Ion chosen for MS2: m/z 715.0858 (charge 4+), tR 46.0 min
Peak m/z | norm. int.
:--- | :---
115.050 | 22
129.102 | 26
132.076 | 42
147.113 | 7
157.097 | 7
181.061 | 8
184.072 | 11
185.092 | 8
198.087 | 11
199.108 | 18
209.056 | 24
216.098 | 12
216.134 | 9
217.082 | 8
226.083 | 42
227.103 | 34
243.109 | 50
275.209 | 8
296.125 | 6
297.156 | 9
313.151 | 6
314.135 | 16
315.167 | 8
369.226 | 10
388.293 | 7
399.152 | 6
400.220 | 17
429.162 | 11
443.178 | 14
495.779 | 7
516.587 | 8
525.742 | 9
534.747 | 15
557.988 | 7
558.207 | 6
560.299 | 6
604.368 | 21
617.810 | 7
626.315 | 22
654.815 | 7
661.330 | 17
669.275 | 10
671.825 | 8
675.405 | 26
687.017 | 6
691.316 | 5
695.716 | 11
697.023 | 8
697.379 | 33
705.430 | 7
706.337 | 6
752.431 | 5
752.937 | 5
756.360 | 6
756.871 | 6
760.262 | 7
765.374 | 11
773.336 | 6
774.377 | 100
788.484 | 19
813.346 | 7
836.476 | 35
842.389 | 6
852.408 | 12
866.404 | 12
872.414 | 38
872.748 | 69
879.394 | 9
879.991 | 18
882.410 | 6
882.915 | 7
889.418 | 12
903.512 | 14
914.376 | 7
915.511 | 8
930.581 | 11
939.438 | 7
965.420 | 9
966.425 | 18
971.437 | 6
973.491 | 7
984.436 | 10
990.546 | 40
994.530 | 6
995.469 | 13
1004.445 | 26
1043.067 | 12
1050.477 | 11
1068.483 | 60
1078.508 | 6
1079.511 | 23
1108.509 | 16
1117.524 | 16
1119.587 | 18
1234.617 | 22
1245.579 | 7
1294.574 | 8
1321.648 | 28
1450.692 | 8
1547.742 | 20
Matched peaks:
y1 147.113
y2 275.209
y3 388.293
y5 604.368
y6 675.405
y7 788.484
y8 903.512
y9 990.546
y9^2 495.779
y10 1119.587
y10^2 560.299
y11 1234.617
y11^2 617.810
y12 1321.648
y12^2 661.330
y13 1450.692
y14 1547.742
y14^2 774.377
y14^3 516.587
y16^2 882.410
y18^2 995.469
y20^2 1108.509
y24^3 872.414
b2 243.109
y1-18 129.102
y14-18^2 765.374
b2-17 226.083
b6-17^2 313.151
internal PES-18 296.125
internal PES 314.135
internal PSSK 400.220
internal PESN[+0.9840] 429.162
internal EPES 443.178
internal PESN[+0.9840]E 558.207
internal PSSKPE 626.315
internal PEPESE 669.275
y24^3+i 872.748
y16^2+i 882.915
Leading candidate: NQPSSKPEPESEPESN[+0.9840]ESDLASELKK (99%)
Molecular formula: C118H189N31O51
Error: -0.3 ppm
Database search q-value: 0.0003
From protein: Uncharacterized protein (KIW84_023629, A0A9D4YDF9)
Protein positions: 60-85
Species: Pisum sativum
Neutral mass: 2856.314 Da

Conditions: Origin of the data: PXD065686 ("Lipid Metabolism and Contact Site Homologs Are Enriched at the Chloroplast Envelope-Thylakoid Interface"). Organism of origin: Lathyrus oleraceus. The digest was prepared with trypsin. Instrument | Orbitrap Eclipse.